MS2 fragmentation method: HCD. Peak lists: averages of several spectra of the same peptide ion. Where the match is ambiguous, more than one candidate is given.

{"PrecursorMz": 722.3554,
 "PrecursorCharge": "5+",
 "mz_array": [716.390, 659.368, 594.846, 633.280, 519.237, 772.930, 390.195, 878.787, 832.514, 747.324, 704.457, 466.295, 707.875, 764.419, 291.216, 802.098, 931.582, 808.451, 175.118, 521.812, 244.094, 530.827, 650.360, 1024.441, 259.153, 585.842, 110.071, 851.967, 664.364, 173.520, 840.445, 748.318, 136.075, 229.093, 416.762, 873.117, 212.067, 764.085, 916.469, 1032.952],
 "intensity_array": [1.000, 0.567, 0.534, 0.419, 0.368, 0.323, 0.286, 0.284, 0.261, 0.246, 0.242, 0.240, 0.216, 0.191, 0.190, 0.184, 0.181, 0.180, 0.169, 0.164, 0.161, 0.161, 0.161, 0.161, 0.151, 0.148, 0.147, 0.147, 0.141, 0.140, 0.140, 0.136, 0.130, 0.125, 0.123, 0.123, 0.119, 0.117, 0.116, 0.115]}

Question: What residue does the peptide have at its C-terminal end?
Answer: Arginine (R)

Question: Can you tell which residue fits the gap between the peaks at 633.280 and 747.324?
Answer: The distance between the peaks is 114.044, which fits the residue mass of asparagine (N), 114.043.

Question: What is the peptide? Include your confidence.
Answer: [+144.1021]-NMENNNNNDNNK[+144.1021]NSSALNEEQVQSGIK[+144.1021]R
Match probability: 99%
Also possible: nothing close

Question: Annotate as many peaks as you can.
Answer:
* 175.118 = y1
* 704.457 = y5
* 832.514 = y6
* 416.762 = y6 2+
* 931.582 = y7
* 466.295 = y7 2+
* 594.846 = y9 2+
* 659.368 = y10 2+
* 716.390 = y11 2+
* 772.930 = y12 2+
* 808.451 = y13 2+
* 851.967 = y14 2+
* 764.085 = y18 3+
* 802.098 = y19 3+
* 840.445 = y20 3+
* 916.469 = y22 3+
* 259.153 = b1
* 390.195 = b2
* 519.237 = b3
* 633.280 = b4
* 747.324 = b5
* 521.812 = y8-NH3 2+
* 585.842 = y9-H2O 2+
* 650.360 = y10-H2O 2+
* 707.875 = y11-NH3 2+
* 764.419 = y12-NH3 2+
* 229.093 = internal-NN
* 244.094 = internal-EN
* 748.318 = b5 13C

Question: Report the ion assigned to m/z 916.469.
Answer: The peak at m/z 916.469 belongs to y22 3+, i.e. the last 22 residues (NNDNNKNSSALNEEQVQSGIKR), charge 3+.

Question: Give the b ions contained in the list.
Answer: b1, b2, b3, b4 and b5.

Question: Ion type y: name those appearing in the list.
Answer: y1, y5, y6, y7, y9, y10, y11, y12, y13, y14, y18, y19, y20 and y22.